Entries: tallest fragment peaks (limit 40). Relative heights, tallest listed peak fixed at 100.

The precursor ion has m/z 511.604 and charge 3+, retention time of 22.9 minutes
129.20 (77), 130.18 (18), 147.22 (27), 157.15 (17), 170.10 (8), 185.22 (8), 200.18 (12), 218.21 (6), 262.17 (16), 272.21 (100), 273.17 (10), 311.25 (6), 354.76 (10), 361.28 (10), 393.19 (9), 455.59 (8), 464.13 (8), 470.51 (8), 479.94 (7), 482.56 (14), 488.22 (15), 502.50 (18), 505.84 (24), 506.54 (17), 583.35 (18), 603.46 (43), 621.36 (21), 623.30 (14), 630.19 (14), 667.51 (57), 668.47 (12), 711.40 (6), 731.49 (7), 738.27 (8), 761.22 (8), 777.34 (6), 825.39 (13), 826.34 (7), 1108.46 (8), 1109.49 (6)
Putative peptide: AKKPPGESDFDTIK
Estimated confidence: 99%
PTMs: none
Explained intensity: 55%
Bonds covered: 10 of 13
Source protein: Microtubule-associated serine/threonine-protein kinase 1 (Mast1, Q9R1L5)
Protein positions: 367-380
Order not shown by the fragments: G6-E7, F10-D11, T12-I13
Interpreted peaks: y1-H2O = 129.20, y1 = 147.22, b2 = 200.18, b5++ = 262.17, b3-NH3 = 311.25, b7++ = 354.76, y3 = 361.28, b9++ = 455.59, y13+++ = 488.22, precursor-H2O+++ = 505.84, y9++ = 506.54, y11++ = 603.46, y5 = 623.30, y12++ = 667.51, y13++ = 731.49, y6 = 738.27, y7 = 825.39, y7 iso1 = 826.34, y10 = 1108.46, y10 iso1 = 1109.49

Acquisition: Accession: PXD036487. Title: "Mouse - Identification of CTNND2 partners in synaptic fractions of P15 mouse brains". The sample analysed here came from Mus musculus. Sample details: strain: Swiss; material: brain synaptic membrane fraction; time: postnatal day 15. The protease used was trypsin. Spectra were recorded on Orbitrap Fusion using HCD fragmentation. Low-resolution MS/MS; allow 0.5 m/z on fragment masses.